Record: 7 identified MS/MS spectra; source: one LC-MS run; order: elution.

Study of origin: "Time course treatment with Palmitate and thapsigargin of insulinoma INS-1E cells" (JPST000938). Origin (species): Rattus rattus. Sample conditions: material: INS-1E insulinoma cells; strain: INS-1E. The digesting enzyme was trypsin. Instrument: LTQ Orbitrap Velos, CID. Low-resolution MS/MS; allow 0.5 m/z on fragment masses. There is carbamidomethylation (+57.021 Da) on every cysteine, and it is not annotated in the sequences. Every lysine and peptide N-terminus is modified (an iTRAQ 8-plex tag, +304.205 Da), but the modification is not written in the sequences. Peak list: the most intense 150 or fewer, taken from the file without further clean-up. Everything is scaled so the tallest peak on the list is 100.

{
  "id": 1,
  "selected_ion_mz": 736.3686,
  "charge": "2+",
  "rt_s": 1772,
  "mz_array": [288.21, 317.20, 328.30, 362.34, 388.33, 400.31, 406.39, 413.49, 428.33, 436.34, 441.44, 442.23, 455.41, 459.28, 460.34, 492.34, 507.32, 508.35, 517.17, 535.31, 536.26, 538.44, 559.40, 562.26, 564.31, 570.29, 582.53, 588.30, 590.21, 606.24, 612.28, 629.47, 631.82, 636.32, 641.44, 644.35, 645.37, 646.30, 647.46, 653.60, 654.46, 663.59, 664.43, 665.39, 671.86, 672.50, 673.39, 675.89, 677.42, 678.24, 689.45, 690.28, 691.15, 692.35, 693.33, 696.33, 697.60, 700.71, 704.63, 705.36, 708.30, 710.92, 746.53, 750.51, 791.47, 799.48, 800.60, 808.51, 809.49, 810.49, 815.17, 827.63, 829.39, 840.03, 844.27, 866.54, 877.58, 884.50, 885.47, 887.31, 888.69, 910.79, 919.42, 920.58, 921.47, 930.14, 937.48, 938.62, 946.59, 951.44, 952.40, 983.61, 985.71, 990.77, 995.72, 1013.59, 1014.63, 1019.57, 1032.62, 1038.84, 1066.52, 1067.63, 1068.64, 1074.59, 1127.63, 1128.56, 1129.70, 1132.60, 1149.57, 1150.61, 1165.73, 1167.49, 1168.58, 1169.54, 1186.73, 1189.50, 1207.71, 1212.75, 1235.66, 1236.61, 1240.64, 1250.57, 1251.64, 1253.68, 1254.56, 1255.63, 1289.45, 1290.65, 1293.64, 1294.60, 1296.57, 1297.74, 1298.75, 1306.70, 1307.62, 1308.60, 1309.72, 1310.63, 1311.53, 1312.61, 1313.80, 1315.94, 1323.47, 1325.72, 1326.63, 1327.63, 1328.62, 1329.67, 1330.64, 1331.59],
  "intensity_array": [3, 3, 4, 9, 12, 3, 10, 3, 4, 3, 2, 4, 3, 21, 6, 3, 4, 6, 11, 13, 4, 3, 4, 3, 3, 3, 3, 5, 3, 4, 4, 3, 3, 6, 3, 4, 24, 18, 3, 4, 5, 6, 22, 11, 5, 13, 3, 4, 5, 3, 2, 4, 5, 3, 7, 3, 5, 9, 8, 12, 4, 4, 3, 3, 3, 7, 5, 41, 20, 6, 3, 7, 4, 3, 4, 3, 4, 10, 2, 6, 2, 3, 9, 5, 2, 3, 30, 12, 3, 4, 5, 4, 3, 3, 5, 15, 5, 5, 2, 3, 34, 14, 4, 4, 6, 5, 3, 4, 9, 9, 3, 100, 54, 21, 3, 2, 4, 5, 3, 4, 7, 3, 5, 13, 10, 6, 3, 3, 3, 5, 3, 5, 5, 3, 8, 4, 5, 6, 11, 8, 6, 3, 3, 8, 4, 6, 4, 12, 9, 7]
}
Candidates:
1) TEEYGENLGR (confident)
Annotated peaks: 328.30 is y3-NH3; 406.39 is b1; 459.28 is y4; 460.34 is y4 13C; 507.32 is a2; 535.31 is b2; 536.26 is b2 13C; 645.37 is y6; 664.43 is b3; 665.39 is b3 13C; 799.48 is a4; 808.51 is y7; 884.50 is b5; 885.47 is b5 13C; 919.42 is y8-H2O; 920.58 is y8-H2O 13C; 937.48 is y8; 938.62 is y8 13C; 1013.59 is b6; 1014.63 is b6 13C; 1066.52 is y9; 1067.63 is y9 13C; 1127.63 is b7; 1128.56 is b7 13C; 1240.64 is b8; 1297.74 is b9

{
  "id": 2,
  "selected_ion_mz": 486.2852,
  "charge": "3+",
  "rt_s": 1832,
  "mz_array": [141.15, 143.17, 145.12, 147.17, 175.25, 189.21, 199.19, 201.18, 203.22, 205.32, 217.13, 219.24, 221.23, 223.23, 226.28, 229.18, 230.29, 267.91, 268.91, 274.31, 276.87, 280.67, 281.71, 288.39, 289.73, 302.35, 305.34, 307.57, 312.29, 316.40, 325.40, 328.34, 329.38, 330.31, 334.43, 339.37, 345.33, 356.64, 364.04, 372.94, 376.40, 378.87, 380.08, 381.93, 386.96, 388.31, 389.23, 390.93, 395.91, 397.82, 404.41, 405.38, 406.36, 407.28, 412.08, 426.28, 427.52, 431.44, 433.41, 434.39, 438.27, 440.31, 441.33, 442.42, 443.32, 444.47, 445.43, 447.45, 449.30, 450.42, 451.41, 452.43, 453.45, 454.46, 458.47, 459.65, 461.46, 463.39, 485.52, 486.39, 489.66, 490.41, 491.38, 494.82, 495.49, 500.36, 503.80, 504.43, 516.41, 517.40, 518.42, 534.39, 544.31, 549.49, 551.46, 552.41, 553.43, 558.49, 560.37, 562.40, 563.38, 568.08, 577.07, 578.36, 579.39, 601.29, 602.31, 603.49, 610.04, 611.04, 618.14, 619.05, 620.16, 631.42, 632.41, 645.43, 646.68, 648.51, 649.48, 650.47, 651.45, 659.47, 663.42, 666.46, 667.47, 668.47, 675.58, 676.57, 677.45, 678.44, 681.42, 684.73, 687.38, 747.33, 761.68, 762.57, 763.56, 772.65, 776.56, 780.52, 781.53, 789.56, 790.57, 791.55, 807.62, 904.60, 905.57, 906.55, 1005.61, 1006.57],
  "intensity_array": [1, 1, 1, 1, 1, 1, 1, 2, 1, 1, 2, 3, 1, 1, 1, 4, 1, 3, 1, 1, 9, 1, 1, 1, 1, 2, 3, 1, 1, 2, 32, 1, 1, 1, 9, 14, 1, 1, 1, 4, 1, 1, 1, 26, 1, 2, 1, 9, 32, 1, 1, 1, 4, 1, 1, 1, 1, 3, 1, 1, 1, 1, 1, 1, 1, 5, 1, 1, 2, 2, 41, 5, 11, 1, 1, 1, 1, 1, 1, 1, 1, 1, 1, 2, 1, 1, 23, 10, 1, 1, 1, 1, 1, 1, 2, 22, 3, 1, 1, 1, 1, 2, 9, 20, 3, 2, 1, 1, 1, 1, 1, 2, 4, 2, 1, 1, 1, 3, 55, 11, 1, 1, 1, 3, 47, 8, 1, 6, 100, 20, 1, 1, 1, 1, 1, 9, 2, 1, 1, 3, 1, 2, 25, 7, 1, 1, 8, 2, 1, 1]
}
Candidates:
1) TGDVIDTK (confident)
Annotated peaks: 276.87 is y2²⁺; 334.43 is y3²⁺; 339.37 is b4²⁺; 381.93 is y4-H2O²⁺; 390.93 is y4²⁺; 395.91 is b5²⁺; 406.36 is b1; 407.28 is b1 13C; 431.44 is y5-H2O²⁺; 444.47 is b6-H2O²⁺; 451.41 is y1; 452.43 is y1 13C; 453.45 is b6²⁺; 494.82 is b7-H2O²⁺; 503.80 is b7²⁺; 552.41 is y2; 553.43 is y2 13C; 578.36 is b3; 579.39 is b3 13C; 649.48 is y3-H2O or a4; 667.47 is y3; 668.47 is y3 13C; 677.45 is b4; 678.44 is b4 13C; 762.57 is y4-H2O or a5; 780.52 is y4; 781.53 is y4 13C; 790.57 is b5; 791.55 is b5 13C; 905.57 is b6; 906.55 is b6 13C

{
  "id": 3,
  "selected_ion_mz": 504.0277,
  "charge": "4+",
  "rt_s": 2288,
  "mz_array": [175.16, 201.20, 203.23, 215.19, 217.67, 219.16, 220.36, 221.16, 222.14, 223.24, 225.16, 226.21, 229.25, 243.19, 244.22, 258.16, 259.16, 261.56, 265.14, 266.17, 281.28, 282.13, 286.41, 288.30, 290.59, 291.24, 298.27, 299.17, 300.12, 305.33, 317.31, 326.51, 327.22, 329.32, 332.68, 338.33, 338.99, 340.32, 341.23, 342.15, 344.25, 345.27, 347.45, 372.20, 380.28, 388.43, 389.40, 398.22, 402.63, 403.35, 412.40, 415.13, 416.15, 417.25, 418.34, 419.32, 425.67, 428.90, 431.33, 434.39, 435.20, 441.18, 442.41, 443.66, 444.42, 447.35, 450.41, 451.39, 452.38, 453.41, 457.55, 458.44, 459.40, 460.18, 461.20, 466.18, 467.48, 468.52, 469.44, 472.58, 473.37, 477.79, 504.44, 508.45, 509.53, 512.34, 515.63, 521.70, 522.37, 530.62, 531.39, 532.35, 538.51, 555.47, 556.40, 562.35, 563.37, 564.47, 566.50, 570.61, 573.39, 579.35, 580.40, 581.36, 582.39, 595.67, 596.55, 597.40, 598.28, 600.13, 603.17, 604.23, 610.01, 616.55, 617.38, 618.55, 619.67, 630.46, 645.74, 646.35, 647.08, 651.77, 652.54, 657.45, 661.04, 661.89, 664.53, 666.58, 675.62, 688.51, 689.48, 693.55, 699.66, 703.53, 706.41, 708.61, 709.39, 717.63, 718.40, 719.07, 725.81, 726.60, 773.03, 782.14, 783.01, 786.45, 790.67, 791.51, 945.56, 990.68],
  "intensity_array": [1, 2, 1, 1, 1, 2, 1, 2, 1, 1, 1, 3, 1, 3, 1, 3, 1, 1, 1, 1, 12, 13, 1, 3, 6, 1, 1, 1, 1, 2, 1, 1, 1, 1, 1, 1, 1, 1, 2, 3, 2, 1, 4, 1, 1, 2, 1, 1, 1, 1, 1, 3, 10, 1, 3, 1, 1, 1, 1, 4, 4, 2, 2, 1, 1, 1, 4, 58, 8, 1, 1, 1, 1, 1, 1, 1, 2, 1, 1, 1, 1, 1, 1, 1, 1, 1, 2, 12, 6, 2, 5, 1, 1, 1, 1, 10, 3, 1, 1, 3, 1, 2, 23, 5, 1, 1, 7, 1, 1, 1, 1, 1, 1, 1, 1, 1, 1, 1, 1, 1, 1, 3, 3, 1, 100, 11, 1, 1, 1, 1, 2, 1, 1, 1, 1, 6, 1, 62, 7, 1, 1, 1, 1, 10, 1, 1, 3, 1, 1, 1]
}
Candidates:
1) EETLREEELEK (confident)
Annotated peaks: 226.21 is y1²⁺; 347.45 is y3²⁺; 451.39 is y1; 452.38 is y1 13C; 562.35 is y2-H2O; 580.40 is y2; 581.36 is y2 13C; 596.55 is b7²⁺; 661.04 is b8²⁺; 708.61 is b9-H2O²⁺; 717.63 is b9²⁺; 782.14 is b10²⁺; 790.67 is y10²⁺

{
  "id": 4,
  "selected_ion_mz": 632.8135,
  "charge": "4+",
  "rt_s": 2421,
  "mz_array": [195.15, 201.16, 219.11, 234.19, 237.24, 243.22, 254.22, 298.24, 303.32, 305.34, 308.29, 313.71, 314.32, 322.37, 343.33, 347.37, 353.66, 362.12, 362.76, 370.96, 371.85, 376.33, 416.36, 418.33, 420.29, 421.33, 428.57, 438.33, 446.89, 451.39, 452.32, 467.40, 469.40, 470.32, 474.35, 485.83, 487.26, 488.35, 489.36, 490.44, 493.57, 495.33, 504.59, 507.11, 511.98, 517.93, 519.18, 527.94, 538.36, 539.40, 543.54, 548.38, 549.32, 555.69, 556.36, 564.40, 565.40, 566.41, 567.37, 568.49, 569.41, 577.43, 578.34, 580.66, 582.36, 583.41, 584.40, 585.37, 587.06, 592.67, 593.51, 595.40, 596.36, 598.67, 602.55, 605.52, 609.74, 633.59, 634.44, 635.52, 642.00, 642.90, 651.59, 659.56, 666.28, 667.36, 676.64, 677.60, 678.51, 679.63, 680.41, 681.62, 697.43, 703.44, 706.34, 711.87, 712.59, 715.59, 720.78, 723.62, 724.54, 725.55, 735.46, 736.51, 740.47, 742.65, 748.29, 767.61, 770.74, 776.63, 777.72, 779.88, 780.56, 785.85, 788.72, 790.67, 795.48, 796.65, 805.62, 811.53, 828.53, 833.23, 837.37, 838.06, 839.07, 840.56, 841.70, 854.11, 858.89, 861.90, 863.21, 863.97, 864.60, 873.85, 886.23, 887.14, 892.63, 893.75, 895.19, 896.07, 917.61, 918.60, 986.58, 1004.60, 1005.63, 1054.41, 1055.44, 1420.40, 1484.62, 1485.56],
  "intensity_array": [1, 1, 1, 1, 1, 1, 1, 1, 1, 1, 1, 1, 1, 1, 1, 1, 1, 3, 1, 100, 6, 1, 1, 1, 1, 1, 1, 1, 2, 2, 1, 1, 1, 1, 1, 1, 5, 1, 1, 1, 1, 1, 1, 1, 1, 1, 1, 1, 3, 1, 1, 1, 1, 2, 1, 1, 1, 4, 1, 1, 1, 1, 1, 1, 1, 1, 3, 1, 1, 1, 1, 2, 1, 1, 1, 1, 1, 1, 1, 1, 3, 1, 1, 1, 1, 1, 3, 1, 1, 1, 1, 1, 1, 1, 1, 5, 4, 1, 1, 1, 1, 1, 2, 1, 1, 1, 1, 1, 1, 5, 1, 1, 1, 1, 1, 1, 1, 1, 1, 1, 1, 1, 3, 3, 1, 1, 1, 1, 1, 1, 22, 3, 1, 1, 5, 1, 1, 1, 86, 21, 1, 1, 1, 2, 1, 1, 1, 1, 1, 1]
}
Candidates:
1) TTLDRM[Oxidation]EDFEDDPRALGAR (fairly confident)
Annotated peaks: 370.96 is y7²⁺; 487.26 is y5; 488.35 is y5 13C; 584.40 is b7²⁺; 642.00 is b8²⁺; 735.46 is b4; 736.51 is b4 13C; 895.19 is b12²⁺

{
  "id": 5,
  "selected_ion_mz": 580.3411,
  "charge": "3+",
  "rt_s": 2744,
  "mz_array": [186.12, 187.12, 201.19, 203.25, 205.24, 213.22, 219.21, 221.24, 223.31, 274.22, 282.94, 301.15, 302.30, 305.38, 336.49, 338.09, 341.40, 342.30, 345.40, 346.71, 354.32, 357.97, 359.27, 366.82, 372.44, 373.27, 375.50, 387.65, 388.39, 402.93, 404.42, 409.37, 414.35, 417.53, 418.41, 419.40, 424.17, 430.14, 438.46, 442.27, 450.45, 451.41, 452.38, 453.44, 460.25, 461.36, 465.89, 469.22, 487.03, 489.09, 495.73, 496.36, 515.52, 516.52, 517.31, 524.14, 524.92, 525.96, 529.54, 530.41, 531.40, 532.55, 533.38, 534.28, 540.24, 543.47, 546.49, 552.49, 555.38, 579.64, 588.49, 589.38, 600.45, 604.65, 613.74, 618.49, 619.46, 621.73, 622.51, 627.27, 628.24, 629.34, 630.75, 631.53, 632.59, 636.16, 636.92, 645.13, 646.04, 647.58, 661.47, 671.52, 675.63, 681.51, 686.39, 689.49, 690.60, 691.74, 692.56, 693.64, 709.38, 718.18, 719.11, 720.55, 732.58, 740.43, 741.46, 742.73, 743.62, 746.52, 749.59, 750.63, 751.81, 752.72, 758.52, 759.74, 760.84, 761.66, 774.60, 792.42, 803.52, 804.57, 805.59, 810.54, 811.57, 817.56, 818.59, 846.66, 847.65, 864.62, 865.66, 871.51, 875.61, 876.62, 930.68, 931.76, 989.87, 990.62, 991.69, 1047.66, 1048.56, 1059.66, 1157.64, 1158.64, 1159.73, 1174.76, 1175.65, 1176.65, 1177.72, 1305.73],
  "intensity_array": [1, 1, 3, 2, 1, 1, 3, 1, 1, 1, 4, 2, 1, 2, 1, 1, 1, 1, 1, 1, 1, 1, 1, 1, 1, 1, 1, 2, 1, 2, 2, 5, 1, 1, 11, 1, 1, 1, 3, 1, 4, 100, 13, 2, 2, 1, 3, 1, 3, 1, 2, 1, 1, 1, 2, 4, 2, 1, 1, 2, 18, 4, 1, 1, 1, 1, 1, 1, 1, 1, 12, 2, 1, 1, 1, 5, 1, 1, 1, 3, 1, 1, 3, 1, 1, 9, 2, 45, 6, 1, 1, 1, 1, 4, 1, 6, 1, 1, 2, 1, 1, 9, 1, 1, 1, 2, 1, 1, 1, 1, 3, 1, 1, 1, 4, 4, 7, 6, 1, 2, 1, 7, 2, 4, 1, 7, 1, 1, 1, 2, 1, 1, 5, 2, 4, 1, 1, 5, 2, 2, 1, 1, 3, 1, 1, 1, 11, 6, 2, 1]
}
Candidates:
1) LLSADADGQIK (confident)
Annotated peaks: 282.94 is y2²⁺; 418.41 is b1; 419.40 is b1 13C; 438.46 is b6²⁺; 451.41 is y1; 452.38 is y1 13C; 487.03 is b7-H2O²⁺; 531.40 is b2; 532.55 is b2 13C; 588.49 is b9²⁺; 618.49 is b3; 619.46 is b3 13C; 636.16 is b10-H2O²⁺; 645.13 is b10²⁺; 689.49 is b4; 690.60 is b4 13C; 749.59 is y4; 750.63 is y4 13C; 804.57 is b5; 805.59 is b5 13C; 875.61 is b6; 876.62 is b6 13C; 990.62 is b7; 991.69 is b7 13C; 1157.64 is b9-H2O; 1158.64 is b9-H2O 13C; 1175.65 is b9; 1176.65 is b9 13C

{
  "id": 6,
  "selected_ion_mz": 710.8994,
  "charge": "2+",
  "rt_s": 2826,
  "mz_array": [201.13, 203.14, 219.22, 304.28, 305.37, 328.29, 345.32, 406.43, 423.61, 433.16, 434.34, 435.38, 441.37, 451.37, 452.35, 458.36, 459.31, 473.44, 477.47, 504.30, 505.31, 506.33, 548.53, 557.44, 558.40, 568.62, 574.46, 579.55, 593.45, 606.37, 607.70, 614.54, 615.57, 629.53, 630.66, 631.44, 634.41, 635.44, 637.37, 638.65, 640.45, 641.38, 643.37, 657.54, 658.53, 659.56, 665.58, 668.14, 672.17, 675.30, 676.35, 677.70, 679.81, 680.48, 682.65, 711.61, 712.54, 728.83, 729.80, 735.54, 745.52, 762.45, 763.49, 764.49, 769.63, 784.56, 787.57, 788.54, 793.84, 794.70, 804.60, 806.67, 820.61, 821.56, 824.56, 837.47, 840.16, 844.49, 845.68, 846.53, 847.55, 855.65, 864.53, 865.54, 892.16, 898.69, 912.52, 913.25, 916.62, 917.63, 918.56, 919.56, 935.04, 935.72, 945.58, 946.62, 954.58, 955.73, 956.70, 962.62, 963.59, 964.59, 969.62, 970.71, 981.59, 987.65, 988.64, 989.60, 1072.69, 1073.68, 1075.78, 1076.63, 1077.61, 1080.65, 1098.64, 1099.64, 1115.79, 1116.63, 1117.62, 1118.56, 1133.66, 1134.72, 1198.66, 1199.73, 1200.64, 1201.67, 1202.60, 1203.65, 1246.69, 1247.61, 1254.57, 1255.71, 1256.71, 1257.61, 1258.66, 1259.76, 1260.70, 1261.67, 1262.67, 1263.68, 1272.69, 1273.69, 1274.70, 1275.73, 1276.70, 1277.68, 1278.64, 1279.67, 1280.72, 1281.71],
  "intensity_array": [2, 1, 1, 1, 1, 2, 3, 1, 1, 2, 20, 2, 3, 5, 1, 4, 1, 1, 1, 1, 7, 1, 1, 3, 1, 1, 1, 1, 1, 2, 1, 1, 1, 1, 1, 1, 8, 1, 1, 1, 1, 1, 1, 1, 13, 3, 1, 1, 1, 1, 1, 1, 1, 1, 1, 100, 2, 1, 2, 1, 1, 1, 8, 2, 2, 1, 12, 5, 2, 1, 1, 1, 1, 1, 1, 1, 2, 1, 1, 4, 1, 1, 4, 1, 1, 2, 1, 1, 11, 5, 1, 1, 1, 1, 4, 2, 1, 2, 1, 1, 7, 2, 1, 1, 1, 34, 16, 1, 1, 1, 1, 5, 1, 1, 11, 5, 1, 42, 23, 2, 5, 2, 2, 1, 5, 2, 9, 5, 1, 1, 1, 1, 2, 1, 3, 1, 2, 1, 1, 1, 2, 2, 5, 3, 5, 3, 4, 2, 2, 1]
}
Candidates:
1) EAEETVLGLR (confident)
Annotated peaks: 328.29 is y3-NH3; 345.32 is y3; 406.43 is a1; 434.34 is b1; 435.38 is b1 13C; 441.37 is y4-NH3; 458.36 is y4; 459.31 is y4 13C; 477.47 is a2; 505.31 is b2; 506.33 is b2 13C; 557.44 is y5; 558.40 is y5 13C; 606.37 is a3; 634.41 is b3; 635.44 is b3 13C; 658.53 is y6; 659.56 is y6 13C; 735.54 is a4; 763.49 is b4; 764.49 is b4 13C; 769.63 is y7-H2O; 787.57 is y7; 788.54 is y7 13C; 846.53 is b5-H2O; 847.55 is b5-H2O 13C; 864.53 is b5; 865.54 is b5 13C; 898.69 is y8-H2O; 916.62 is y8; 917.63 is y8 13C; 945.58 is b6-H2O; 946.62 is b6-H2O 13C; 963.59 is b6; 964.59 is b6 13C; 969.62 is y9-H2O; 970.71 is y9-H2O 13C; 987.65 is y9; 988.64 is y9 13C; 1076.63 is b7; 1077.61 is b7 13C; 1133.66 is b8; 1134.72 is b8 13C; 1246.69 is b9; 1247.61 is b9 13C

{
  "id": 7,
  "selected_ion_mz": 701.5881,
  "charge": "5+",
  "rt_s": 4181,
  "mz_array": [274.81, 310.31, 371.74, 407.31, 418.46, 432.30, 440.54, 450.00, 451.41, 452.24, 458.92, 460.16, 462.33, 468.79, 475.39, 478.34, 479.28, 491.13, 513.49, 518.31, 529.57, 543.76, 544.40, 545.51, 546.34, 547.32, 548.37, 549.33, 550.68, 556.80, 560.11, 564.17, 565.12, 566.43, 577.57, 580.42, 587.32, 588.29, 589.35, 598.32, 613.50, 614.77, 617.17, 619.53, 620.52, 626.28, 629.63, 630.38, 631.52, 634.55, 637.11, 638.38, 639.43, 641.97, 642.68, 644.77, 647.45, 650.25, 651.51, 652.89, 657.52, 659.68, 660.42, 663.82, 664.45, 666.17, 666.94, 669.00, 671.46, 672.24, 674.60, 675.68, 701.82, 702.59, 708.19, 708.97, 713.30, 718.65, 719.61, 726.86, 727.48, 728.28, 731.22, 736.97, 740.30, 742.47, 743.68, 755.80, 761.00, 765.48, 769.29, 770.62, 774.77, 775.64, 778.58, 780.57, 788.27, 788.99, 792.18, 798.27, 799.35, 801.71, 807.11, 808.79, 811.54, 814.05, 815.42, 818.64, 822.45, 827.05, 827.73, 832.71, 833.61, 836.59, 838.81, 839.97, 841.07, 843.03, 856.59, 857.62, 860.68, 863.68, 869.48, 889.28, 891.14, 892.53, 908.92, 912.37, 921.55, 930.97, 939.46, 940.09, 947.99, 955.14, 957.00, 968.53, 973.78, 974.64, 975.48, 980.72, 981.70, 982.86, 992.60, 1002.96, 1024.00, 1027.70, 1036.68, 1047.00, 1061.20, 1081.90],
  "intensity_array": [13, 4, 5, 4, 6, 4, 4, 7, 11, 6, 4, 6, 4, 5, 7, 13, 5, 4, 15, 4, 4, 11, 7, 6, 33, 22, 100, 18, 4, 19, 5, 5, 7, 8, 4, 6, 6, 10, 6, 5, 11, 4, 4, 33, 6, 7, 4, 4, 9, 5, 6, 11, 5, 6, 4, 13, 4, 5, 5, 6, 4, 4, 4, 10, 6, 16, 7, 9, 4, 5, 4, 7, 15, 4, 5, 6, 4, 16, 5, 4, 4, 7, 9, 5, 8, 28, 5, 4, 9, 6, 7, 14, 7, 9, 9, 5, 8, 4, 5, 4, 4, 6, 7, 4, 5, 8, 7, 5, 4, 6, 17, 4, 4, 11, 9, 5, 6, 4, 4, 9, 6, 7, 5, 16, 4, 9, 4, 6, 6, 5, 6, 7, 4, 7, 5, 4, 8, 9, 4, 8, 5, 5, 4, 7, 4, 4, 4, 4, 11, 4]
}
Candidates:
1) LGAPVSSGLSDLFDLTSGVGTLSGSYVAPK (confident)
Annotated peaks: 274.81 is y2²⁺; 451.41 is y1; 475.39 is b2; 513.49 is y7²⁺; 546.34 is b3; 548.37 is y2; 549.33 is y2 13C; 613.50 is y9²⁺; 619.53 is y3; 620.52 is y3 13C; 718.65 is y4; 719.61 is y4 13C; 742.47 is b5; 770.62 is y13²⁺; 814.05 is y14²⁺; 889.28 is b15²⁺; 1061.20 is b19²⁺